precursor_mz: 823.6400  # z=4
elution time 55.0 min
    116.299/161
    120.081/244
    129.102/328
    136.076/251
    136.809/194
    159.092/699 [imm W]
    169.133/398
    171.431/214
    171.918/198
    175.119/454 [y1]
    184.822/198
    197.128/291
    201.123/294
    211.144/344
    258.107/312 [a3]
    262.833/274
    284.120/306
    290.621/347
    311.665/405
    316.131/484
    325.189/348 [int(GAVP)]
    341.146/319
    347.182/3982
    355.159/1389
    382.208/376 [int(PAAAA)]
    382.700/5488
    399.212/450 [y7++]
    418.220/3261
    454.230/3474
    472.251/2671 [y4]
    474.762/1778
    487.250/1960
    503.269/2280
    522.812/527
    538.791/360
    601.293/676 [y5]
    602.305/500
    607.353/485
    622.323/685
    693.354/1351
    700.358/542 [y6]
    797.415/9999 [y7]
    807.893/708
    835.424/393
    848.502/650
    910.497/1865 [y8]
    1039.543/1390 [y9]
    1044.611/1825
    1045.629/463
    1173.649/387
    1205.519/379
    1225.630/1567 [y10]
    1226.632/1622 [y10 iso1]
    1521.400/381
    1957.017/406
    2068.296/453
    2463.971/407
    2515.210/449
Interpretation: [Acetyl]-EGGAVPAAAALGAEADDDSADGLWELPVEPAER
How sure: highly likely
Chemical formula: C141H215N37O54
Calculated monoisotopic mass: 3290.5215 Da
Precursor mass error: +2.8 ppm
Cleavages seen: 8 of 32
Taxon: Homo sapiens
Residues whose order the peaks leave open: E1-L23, P30-E32

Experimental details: The sample was taken from Homo sapiens. Proteolytic enzyme: trypsin. Fragmentation was carried out by HCD.